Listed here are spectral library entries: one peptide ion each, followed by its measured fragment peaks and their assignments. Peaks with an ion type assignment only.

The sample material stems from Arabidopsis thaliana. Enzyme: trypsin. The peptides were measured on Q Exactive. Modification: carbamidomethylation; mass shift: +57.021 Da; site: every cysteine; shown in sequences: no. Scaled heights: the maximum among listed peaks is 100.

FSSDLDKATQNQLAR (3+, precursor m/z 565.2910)
515.304 22 y9++
601.343 29 y5+
629.349 40 y11++
730.382 100 y13++
773.900 68 y14++
830.448 46 y7+
901.486 74 y8+
Probability: 99%